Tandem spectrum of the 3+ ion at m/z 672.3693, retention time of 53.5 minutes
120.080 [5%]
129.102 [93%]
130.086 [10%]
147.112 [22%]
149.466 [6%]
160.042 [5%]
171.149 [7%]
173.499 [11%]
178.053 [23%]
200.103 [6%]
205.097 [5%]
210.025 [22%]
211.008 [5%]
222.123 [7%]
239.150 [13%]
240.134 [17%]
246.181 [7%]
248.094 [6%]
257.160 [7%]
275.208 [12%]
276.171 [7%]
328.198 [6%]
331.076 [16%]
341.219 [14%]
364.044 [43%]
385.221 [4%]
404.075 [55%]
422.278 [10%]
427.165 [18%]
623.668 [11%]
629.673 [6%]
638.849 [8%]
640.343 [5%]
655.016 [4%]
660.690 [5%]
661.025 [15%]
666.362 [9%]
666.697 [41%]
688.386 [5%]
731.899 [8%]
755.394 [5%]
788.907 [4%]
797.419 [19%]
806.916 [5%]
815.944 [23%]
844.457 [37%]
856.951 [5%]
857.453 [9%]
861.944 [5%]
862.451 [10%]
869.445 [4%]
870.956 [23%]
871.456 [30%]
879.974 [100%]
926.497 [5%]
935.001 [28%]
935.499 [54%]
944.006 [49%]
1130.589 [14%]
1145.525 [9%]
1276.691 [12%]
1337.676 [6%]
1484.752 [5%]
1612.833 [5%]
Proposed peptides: not identified

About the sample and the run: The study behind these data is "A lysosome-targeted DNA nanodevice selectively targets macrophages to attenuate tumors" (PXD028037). Biological source: Mus musculus. The study asks why tumor-associated macrophages cross-present antigens poorly, linking this to hyperactive lysosomal cysteine protease activity, and tests a lysosome-targeted DNA nanodevice (E64-DNA) that inhibits these proteases in mouse tumor models. Proteomics compared whole-cell lysates of M1 and M2 bone marrow-derived macrophages and sorted M1-like and M2-like tumor-associated macrophages. Enzyme: trypsin. Run on Orbitrap Fusion Lumos, fragmented with HCD.